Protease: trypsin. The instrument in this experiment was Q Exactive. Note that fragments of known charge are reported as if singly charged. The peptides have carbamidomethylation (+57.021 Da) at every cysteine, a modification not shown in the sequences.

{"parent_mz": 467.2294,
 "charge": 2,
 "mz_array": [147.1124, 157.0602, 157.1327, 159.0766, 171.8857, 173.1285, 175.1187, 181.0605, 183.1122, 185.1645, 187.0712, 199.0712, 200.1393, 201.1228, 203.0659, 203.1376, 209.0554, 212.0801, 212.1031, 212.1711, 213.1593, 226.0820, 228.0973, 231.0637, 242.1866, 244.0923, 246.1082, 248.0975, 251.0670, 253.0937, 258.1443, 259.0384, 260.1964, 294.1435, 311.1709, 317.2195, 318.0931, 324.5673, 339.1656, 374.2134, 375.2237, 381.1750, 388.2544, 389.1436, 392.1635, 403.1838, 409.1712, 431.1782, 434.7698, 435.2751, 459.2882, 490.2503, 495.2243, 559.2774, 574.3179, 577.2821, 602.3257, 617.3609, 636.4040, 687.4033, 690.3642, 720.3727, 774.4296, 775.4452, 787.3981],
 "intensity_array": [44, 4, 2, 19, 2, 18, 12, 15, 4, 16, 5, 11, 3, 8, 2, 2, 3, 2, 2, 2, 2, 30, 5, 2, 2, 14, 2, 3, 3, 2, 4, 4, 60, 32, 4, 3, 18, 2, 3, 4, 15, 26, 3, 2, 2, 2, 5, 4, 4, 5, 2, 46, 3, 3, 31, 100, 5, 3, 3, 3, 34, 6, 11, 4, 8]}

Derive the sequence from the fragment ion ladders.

The precursor's neutral mass is 932.444 Da, given m/z 467.2294 and charge 2+.

Reading from the C-terminal end, the y series starts at water plus a proton (19.018):
y1 147.1124: +128.0946 = K
y2 260.1964: +113.0840 = L/I
y3 375.2237: +115.0273 = D
y4 490.2503: +115.0266 = D
y5 577.2821: +87.0318 = S
y6 690.3642: +113.0821 = L/I
Final y -> MH+: 243.09 = a gap consistent with D + Q, or E + N, or G + W

Combined: {243.09}LSDDLK. These steps give only the mass of each gap. L stands for leucine or isoleucine, which have the same mass.

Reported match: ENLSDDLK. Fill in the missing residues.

EN accounts for the 243.09 gap (calc. 243.086).
The whole peptide comes to 932.445 Da, against 932.444 measured.

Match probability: 99%
Annotated peaks: 147.1124 (y(1)), 173.1285 (LS-28 internal), 183.1122 (LS-18 internal), 201.1228 (LS internal), 203.0659 (SD internal), 226.0820 (b(2)-18), 242.1866 (y(2)-18), 244.0923 (b(2)), 260.1964 (y(2)), 318.0931 (SDD internal), 339.1656 (b(3)-18), 375.2237 (y(3)), 431.1782 (LSDD internal), 490.2503 (y(4)), 577.2821 (y(5)), 690.3642 (y(6))